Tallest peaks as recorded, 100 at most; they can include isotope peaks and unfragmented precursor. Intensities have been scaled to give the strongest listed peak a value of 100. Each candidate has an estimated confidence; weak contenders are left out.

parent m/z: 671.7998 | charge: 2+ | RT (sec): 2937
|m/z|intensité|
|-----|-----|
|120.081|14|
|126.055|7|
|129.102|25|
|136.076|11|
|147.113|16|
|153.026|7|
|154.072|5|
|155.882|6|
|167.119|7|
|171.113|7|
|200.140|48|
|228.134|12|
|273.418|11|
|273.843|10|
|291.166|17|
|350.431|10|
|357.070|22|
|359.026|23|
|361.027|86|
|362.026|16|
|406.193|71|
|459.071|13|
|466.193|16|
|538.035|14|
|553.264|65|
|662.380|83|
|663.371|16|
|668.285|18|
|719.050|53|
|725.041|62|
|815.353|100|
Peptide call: IGNNEFDFN[+0.9840]GSK
ID confidence: confident
Mass error: +1.0 ppm
Explained intensity: 38%
From protein: ATP synthase subunit beta (PF3D7_1235700, Q8I0V2)
Position in protein: 260-271
Protein's organism: Plasmodium falciparum
Peak assignments: y1 (147.11), y3 (291.17), y4 (406.19), y5 (553.26), y6 (668.29), y7 (815.35), b2 (171.11), y1-H2O (129.10), F immonium (120.08)

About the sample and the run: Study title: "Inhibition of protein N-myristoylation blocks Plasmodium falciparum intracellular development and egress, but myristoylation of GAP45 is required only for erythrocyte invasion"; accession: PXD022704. The sample was obtained from Plasmodium falciparum 3D7. Proteins were proteolysed with trypsin. Which instrument? Q Exactive.